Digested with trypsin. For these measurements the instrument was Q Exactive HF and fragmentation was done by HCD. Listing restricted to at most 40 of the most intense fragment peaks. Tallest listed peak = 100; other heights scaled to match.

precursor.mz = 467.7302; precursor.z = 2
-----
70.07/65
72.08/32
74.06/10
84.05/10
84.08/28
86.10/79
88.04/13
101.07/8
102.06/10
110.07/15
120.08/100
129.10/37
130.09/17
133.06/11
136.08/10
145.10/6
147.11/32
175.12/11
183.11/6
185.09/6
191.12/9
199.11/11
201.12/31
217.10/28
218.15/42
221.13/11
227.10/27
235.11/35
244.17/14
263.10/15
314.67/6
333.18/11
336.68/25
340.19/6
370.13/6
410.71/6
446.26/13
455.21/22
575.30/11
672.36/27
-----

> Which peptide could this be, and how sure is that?
FDPELDAK
Match confidence: 0.99

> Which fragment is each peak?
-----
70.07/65 immonium P
72.08/32 ?
74.06/10 ?
84.05/10 immonium E-H2O
84.08/28 immonium K-NH3
86.10/79 immonium L/I
88.04/13 immonium D
101.07/8 ?
102.06/10 immonium E
110.07/15 ?
120.08/100 immonium F
129.10/37 y1-H2O
130.09/17 y1-NH3
133.06/11 ?
136.08/10 ?
145.10/6 ?
147.11/32 y1
175.12/11 ?
183.11/6 ?
185.09/6 ?
191.12/9 ?
199.11/11 int PE-CO
201.12/31 y2-NH3
217.10/28 ?
218.15/42 y2
221.13/11 ?
227.10/27 int PE
235.11/35 a2
244.17/14 ?
263.10/15 b2
314.67/6 ?
333.18/11 y3
336.68/25 y6++
340.19/6 int PEL
370.13/6 ?
410.71/6 ?
446.26/13 y4
455.21/22 int DPEL
575.30/11 y5
672.36/27 y6
-----

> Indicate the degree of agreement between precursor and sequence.
Against the calculated m/z of 467.7295, the error is +1.6 ppm.